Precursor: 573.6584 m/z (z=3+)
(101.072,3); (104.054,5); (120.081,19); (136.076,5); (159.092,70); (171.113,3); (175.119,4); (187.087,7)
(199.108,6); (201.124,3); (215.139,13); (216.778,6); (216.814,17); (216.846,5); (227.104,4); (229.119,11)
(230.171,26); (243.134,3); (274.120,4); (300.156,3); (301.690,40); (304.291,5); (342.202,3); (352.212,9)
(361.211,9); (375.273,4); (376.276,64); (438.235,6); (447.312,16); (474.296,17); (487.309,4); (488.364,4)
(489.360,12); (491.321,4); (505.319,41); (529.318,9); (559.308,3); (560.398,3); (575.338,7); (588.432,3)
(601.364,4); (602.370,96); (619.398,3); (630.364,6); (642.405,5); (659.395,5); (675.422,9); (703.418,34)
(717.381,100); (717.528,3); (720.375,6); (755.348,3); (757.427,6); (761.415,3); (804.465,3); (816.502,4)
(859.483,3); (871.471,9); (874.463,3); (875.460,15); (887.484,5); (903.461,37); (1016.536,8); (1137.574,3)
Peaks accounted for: 376.276 y1+, 505.319 y2+, 602.370 y3+, 301.690 y3++, 703.418 y4+, 352.212 y4++, 816.502 y5+, 559.308 y7++, 361.211 b1+, 474.296 b2+, 717.381 b4+, 903.461 b5+, 1016.536 b6+, 487.309 y2-H2O+, 875.460 a5+, 171.113 int. TP-CO, 199.108 int. TP, 215.139 int. IT, 227.104 int. PE, 101.072 immonium Q, 104.054 immonium M, 159.092 immonium W, 230.171 whole tag
Plausible peptides:
1) [TMT6plex]-MLQDWITPEK[TMT6plex] (confident)
Modifications: a TMT 6/10/11-plex tag on the N-terminus and a TMT 6/10/11-plex tag on K10
Chemical formula: C73[13C]8H129N15[15N]2O21S
Error: +3.2 ppm
Bonds covered: 9 of 9
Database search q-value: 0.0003

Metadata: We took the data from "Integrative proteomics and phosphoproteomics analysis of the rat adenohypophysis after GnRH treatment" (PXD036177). In terms of species, the sample is from Rattus norvegicus. Conditions of this sample: material: adenohypophysis; multiplexed conditions: negative control and GnRH (gonadorelin) treated. Proteolysis was carried out with trypsin. For these measurements the instrument was Q Exactive HF and fragmentation was done by HCD.